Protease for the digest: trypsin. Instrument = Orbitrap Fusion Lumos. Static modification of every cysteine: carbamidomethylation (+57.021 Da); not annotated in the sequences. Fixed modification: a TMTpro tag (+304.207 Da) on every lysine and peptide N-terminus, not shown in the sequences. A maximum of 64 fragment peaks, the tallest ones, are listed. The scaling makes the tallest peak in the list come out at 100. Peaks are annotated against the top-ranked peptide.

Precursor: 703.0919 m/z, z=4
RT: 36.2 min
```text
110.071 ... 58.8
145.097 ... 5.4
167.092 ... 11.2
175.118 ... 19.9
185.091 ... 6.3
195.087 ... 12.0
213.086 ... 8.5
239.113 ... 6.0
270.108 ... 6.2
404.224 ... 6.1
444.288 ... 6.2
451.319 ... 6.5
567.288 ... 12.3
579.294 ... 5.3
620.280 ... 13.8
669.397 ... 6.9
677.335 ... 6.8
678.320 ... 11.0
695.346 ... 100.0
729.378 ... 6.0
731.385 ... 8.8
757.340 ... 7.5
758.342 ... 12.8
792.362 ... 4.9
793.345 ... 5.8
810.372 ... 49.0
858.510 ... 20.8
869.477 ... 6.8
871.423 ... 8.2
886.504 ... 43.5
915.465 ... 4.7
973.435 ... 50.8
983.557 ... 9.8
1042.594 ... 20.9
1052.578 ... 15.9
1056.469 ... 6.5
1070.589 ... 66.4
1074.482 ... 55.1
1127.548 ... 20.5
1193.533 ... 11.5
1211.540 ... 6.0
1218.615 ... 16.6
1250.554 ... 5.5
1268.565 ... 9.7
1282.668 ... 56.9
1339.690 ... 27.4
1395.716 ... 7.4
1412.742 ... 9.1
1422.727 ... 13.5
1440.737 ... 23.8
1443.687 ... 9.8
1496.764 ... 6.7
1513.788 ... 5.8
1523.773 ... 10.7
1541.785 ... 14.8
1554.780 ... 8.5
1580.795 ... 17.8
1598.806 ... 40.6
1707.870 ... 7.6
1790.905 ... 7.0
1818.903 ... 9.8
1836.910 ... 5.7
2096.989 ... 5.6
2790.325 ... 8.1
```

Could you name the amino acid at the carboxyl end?
Arginine (R).

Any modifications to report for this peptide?
Yes, modified as follows: deamidation on N18.

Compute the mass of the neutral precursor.
2808.338 Da, the result of (m/z minus 1.00728) times 4.

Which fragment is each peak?
110.07 immonium H; 167.09 int GH-CO; 175.12 y1; 185.09 int PS; 195.09 int GH; 213.09 int PD; 239.11 int HT; 270.11 int PDG; 404.22 y3; 567.29 y4; 579.29 b15^3+; 669.40 b4-NH3; 677.34 y5-H2O; 678.32 y5-NH3; 695.35 y5; 792.36 y6-H2O; 793.35 y6-NH3; 810.37 y6; 858.51 a6; 869.48 b6-NH3; 886.50 b6; 973.44 y7; 983.56 b7; 1042.59 a8; 1052.58 b8-H2O; 1056.47 y8-H2O; 1070.59 b8; 1074.48 y8; 1193.53 y9-H2O; 1211.54 y9; 1250.55 y10-H2O; 1268.57 y10; 1282.67 b10; 1339.69 b11; 1412.74 a12; 1422.73 b12-H2O; 1440.74 b12; 1513.79 a13; 1523.77 b13-H2O; 1541.79 b13; 1580.80 b14-H2O; 1598.81 b14; 1818.90 b16-H2O; 1836.91 b16; 2096.99 b18-H2O

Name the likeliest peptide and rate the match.
RPGAAEPSPDGTTGHTYN[Deamidated]QYTQR (high, 99%)

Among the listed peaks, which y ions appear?
y1, y3, y4, y5, y6, y7, y8, y9 and y10.